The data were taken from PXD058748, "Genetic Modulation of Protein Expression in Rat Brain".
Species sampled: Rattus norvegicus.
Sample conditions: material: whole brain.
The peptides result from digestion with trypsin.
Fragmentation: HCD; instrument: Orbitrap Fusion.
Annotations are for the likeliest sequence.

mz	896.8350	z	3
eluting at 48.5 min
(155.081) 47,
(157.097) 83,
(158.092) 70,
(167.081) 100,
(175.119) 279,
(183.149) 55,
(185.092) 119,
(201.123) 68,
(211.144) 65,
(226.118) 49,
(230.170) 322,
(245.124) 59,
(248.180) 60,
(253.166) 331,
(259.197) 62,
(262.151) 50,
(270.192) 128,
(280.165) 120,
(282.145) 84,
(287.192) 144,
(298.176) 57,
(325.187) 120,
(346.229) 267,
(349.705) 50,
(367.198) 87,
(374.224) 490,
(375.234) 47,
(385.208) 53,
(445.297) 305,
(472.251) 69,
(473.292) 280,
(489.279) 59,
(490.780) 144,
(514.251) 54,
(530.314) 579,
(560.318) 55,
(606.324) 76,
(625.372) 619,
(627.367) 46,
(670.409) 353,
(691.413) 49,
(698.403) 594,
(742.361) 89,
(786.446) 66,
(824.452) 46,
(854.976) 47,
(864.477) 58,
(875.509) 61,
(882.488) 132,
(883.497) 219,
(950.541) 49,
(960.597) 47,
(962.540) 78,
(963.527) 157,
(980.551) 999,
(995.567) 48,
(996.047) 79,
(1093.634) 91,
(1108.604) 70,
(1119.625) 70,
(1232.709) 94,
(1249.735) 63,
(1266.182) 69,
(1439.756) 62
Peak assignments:
y1 +R 175.119
y2 +S 262.151
y3 +L 375.234
y4 +N 489.279
y7 +SPI 786.446
y8 +P 883.497
y9 +P 980.551
y9++ 490.780
y11 +LR 1249.735
y11++ 625.372
y18++ 996.047
y21++ +GPA 1108.604
b1 +(tmt)-G 287.192
b2 +S 374.224
b3 +V 473.292
b4 +G 530.314
b5 +P 627.367
b6 +A 698.403
b8 +PS 882.488
b9 +L 995.567
b13 1439.756
b15++ +LR 854.976
y1-NH3 158.092
y2-NH3 245.124
y4-NH3 472.251
y9-H2O 962.540
y9-NH3 963.527
y10-NH3 1119.625
y10-NH3++ 560.318
y11-NH3 1232.709
b8-H2O 864.477
a1 259.197
a2 346.229
a3 445.297
a6 670.409
internal-GP 155.081
internal-VG 157.097
internal-PS-H2O 167.081
internal-PI-CO 183.149
internal-PS 185.092
internal-SL 201.123
internal-PI 211.144
internal-GPA 226.118
internal-LR 270.192
internal-PSL-H2O 280.165
internal-PPS 282.145
internal-PSL 298.176
internal-PIN 325.187
internal-PSLS 385.208
internal-PSLSE 514.251
internal-PPSPIN 606.324
whole tag 230.170
Best hit: (tmt)-GSVGPAPSLSELDLRPPSPINLSR
Confidence: 0.99
Modified residues: a TMT 6/10/11-plex tag on the N-terminus | Elemental formula: C115[13C]4H199N32[15N]O37 | Theoretical neutral mass: 2687.4809 Da | Mass error: +0.8 ppm | Intensity explained: 89% | Bonds covered: 16 of 23 | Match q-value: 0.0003 | From protein: Proline-rich transmembrane protein 3 (Prrt3, D3ZWQ0) | Location: 787-810 | Taxon: Rattus norvegicus | Measured neutral mass: 2687.483 Da | Order not fixed by the main ion series: P7-S8, S10-D13, L14-R15, S18-I20